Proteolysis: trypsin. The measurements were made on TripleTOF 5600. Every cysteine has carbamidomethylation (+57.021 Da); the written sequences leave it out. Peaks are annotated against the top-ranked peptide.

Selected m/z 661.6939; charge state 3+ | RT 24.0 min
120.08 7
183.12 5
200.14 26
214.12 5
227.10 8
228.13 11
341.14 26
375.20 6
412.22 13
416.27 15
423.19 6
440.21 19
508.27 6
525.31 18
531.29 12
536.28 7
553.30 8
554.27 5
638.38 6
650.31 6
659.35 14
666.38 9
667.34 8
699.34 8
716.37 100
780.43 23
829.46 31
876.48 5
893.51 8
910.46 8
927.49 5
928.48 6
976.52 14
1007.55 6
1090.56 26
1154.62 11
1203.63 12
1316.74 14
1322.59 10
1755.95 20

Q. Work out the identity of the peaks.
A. 716.37 = y6+, 829.46 = y7+, 200.14 = a2+, 341.14 = internal PEN, 1090.56 = y9+, 780.43 = b7+, 1755.95 = y15+, 440.21 = internal PENV, 416.27 = y3+, 976.52 = y8+, 659.35 = y5+, 1316.74 = y11+, 1203.63 = y10+, 531.29 = y4+, 1154.62 = b10+, 228.13 = b2+, 666.38 = internal PENVLI, 667.34 = b6+, 227.10 = internal PE, 893.51 = b8+, 553.30 = internal PENVL, 699.34 = y6-NH3+, 120.08 = immonium F, 1007.55 = b9+, 375.20 = internal INF, 650.31 = b6-NH3+, 876.48 = b8-NH3+, 214.12 = internal NV

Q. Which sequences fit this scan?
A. NIPENVLINFIGQDQIR
Est. probability: 99%

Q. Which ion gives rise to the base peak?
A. m/z 716.37 is assigned as y6+, that is, the last 6 residues (GQDQIR), charge 1+.

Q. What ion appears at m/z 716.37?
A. You are looking at y6+ at m/z 716.37, which corresponds to the last 6 residues (GQDQIR), charge 1+.